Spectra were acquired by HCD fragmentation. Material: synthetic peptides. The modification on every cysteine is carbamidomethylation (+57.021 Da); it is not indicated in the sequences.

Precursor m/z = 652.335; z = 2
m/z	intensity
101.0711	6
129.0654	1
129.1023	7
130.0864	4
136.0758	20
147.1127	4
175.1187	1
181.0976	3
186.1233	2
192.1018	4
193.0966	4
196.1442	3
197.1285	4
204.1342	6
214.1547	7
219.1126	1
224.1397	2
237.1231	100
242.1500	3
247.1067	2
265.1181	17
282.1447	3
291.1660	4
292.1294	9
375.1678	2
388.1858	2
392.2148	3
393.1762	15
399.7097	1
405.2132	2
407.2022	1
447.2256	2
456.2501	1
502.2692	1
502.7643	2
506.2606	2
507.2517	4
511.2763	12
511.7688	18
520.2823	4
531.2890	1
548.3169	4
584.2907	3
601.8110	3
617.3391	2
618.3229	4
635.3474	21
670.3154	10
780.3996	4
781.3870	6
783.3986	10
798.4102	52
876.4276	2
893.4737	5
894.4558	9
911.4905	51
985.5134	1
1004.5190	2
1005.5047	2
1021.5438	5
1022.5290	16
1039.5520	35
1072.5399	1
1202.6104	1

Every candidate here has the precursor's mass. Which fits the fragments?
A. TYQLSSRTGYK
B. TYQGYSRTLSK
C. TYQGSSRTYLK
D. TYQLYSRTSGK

D, namely TYQLYSRTSGK.

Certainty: almost certain
Explained peaks: 101.07 imm Q, 129.10 y1-H2O, 130.09 y1-NH3, 136.08 imm Y, 147.11 y1, 186.12 y2-H2O, 204.13 y2, 214.15 QL-CO internal, 237.12 a2, 242.15 QL internal, 247.11 b2-H2O, 265.12 b2, 291.17 y3, 292.13 YQ internal, 375.17 b3-H2O, 392.21 y4, 393.18 b3, 399.71 y7 2+, 405.21 YQL internal, 407.20 YSR internal, 456.25 y8 2+, 506.26 b4, 507.25 b8 2+, 511.28 y9-H2O 2+, 511.77 y9-NH3 2+, 520.28 y9 2+, 531.29 y5-NH3, 548.32 y5, 601.81 y10 2+, 617.34 y6-H2O, 618.32 y6-NH3, 635.35 y6, 780.40 y7-H2O, 781.39 y7-NH3, 798.41 y7, 911.49 y8, 1021.54 y9-H2O, 1022.53 y9-NH3, 1039.55 y9, 1202.61 y10